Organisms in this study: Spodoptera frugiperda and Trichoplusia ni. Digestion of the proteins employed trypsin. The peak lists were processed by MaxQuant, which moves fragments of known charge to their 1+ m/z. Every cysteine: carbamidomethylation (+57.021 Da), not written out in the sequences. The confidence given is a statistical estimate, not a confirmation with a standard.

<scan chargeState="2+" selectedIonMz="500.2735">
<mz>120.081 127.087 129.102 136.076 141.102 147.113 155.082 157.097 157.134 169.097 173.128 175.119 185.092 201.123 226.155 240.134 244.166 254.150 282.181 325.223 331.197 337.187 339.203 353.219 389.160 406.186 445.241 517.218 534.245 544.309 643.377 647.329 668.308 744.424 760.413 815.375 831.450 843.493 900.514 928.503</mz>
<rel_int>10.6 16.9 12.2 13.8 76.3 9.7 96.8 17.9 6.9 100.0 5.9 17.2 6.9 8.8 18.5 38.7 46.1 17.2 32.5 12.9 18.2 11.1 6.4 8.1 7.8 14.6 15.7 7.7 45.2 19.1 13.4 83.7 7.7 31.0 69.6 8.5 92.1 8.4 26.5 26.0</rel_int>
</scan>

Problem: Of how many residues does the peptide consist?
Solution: The peptide has 9 residues.

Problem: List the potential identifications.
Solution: APALLQCAR (secure)

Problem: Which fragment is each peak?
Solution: a2 (141.102); b2 (169.097); y1 (175.119); b3 (240.134); int(PAL) (282.181); a4 (325.223); b4 (353.219); y3-NH3 (389.160); y3 (406.186); y4-NH3 (517.218); y4 (534.245); y5 (647.329); y6 (760.413); y7 (831.450); y8 (928.503)

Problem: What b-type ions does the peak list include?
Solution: b2, b3 and b4.

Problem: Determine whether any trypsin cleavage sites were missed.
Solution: None were missed.

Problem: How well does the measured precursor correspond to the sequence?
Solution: The theoretical m/z is 500.2738, which gives an error of -0.7 ppm.